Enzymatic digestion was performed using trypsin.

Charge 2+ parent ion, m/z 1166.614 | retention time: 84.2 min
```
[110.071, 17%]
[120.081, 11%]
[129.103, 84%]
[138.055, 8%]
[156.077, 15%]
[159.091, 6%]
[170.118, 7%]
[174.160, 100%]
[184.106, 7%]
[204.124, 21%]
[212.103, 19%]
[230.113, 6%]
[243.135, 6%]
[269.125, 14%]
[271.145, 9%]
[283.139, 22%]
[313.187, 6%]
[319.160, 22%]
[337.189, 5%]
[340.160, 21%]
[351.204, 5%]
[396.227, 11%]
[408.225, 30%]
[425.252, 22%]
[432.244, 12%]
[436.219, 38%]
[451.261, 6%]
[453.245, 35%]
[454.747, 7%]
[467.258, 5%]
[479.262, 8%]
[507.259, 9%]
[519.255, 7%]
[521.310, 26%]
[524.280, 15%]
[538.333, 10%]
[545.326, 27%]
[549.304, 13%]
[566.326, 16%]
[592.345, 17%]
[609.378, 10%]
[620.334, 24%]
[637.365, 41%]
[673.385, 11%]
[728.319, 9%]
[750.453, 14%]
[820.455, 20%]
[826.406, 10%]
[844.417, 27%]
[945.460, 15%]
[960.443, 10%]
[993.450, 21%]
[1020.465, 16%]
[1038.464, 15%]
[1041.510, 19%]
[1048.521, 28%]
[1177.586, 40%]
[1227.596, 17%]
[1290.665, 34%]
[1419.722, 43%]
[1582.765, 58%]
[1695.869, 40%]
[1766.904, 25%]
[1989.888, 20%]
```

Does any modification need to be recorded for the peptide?
No, none.

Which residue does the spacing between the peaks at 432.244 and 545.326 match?
The distance between the peaks is 113.082, which fits the residue mass of leucine or isoleucine (L/I), 113.084.

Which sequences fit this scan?
LGPNALALYEIENNFQLLDGK, 0.99

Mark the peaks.
319.16 is y3, 432.24 is y4, 545.33 is y5, 673.39 is y6, 820.46 is y7, 1177.59 is y10, 1290.67 is y11, 1419.72 is y12, 1582.77 is y13, 1695.87 is y14, 1766.90 is y15, 453.25 is b5, 566.33 is b6, 637.37 is b7, 750.45 is b8, 129.10 is y1-18, 436.22 is b5-17, 549.30 is b6-17, 620.33 is b7-17, 425.25 is a5, 538.33 is a6, 184.11 is PN-28 internal, 212.10 is PN internal, 243.14 is EI internal, 269.13 is GPN internal, 283.14 is PNA internal, 340.16 is GPNA internal, 467.26 is PNALA internal, 120.08 is Imm-F

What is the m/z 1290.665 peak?
m/z 1290.665, ion y11, the last 11 residues (IENNFQLLDGK), charge 1+.